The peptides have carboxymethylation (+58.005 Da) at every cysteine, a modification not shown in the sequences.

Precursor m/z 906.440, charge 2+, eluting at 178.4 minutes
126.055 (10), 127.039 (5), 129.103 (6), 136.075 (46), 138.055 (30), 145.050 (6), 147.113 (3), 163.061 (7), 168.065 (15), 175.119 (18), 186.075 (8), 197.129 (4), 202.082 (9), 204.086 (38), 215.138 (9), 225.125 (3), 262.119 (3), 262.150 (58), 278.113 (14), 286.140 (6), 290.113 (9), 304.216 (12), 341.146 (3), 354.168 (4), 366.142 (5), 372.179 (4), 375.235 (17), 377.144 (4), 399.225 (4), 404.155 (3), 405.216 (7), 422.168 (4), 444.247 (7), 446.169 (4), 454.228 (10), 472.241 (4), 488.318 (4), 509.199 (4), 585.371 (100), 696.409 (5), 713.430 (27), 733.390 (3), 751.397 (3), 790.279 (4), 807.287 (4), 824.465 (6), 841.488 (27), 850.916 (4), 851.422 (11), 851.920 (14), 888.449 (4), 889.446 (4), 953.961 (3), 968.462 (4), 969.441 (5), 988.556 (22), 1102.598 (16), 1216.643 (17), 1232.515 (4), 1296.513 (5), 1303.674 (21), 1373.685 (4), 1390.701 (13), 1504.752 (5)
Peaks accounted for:
y5: 585.37
y2: 262.15
imm(Y): 136.08
y6: 713.43
y7: 841.49
y8: 988.56
y11: 1303.67
y1: 175.12
y3: 375.24
y10: 1216.64
y9: 1102.60
int YN: 278.11
y12: 1390.70
b3-H2O: 290.11
int NS: 202.08
y7-NH3: 824.47
y6-NH3: 696.41
y13: 1504.75
y12-NH3: 1373.69
b5: 509.20
b4: 422.17
y4: 488.32
b8-NH3: 807.29
int NF: 262.12
b4-H2O: 404.16
What it could be:
1) GSYNSSNNFQQPLISR | confident, 99%
Molecular formula: C77H118N24O27; Monoisotopic mass: 1810.8598 Da; Share of listed intensity explained: 61%; Bonds covered: 13 of 15; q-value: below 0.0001; From protein: G protein-coupled receptor 158 (GPR158, F7HR18); Residues: 1153-1168; Observed mass: 1810.865 Da; Residues whose order the peaks leave open: G1-Y3

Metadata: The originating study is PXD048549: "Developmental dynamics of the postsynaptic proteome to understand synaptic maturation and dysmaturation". Species in the dataset: Callithrix jacchus and Mus musculus. Sample conditions: health: normal; time: adult; extract: postsynaptic density fraction. The proteins underwent trypsin digestion. Which instrument and fragmentation? Q Exactive HF-X and HCD.